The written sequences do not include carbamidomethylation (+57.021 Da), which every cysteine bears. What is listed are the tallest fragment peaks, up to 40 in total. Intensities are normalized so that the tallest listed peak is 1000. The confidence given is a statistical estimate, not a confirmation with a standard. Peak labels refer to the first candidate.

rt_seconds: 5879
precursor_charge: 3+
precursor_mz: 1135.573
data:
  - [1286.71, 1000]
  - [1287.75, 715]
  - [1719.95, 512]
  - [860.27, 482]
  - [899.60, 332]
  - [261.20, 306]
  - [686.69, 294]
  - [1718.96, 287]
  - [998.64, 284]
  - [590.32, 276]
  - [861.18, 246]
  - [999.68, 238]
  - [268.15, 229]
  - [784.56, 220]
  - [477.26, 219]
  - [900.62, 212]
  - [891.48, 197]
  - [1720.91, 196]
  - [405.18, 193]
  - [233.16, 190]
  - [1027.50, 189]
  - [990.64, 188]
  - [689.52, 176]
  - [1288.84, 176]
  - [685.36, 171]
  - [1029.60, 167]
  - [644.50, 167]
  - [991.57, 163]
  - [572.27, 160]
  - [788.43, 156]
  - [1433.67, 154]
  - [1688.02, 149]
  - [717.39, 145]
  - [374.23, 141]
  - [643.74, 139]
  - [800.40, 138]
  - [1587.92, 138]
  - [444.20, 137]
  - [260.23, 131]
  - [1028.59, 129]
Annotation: 260.23 [y2], 891.48 [y7], 990.64 [y8], 1286.71 [y11], 1433.67 [y12], 717.39 [y12++], 1718.96 [y15], 860.27 [y15++], 477.26 [b4], 590.32 [b5], 689.52 [b6], 788.43 [b7], 1587.92 [b14], 572.27 [b5-H2O], 1287.75 [y11 isotope]
Top hit: DTPYIVVDKLTQVDVPSTFPAQVEEEEDLK (confidence 0.90)
Mods: none; Chemical formula: C152H238N34O54; Intensity explained: 45%; Backbone bonds with an ion: 11 of 29; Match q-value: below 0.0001; From protein: Uncharacterized protein (TGME49_246720, A0A125YIW9); Position in protein: 401-430; Taxon: Toxoplasma gondii; Neutral mass: 3403.697 Da

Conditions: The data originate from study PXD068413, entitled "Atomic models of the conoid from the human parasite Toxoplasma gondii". Taxon: Toxoplasma gondii. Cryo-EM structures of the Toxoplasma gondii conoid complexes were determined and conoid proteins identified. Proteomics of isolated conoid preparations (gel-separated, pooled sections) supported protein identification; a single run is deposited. Protein cleavage by trypsin. Data were collected on Orbitrap Eclipse. The fragment scans are low resolution (about ±0.5 m/z).